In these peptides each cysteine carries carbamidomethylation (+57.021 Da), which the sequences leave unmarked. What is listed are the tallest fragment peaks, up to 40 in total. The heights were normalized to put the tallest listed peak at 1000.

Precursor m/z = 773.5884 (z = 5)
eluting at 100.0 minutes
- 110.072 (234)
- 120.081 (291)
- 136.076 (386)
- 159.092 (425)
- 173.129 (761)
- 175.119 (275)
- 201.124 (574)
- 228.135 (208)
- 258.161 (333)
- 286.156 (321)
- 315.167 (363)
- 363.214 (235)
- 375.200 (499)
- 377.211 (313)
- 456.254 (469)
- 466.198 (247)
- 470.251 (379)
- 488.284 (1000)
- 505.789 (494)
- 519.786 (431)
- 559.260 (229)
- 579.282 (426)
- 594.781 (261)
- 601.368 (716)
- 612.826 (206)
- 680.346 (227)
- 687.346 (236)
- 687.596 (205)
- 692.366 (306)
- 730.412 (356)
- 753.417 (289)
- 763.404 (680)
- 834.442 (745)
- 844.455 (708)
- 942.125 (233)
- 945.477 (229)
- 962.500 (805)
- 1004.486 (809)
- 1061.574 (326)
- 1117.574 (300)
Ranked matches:
1. [Acetyl]-LGADKEVWVWVMGEHHLDKPYDVLCNEIIAER (prob. 90%)
Modifications: acetylation on the N-terminus; Theoretical neutral mass: 3862.8811 Da; Source protein: SH2 domain-containing protein 4A (SH2D4A, Q9H788); Position in protein: 70-101; Precursor neutral mass: 3862.906 Da
Labelled peaks: 175.119: y(1), 375.200: y(3), 488.284: y(4), 601.368: y(5), 730.412: y(6), 844.455: y(7), 1004.486: y(8), 1117.574: y(9), 942.125: y(23)+++, 315.167: internal-ADK, 110.072: imm. H, 136.076: imm. Y, 159.092: imm. W

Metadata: Organism of origin: Homo sapiens. Sample conditions: material: bladder tissue; method: LC-MS/MS, Q Exactive HF. Protein cleavage by trypsin. Fragmentation: HCD.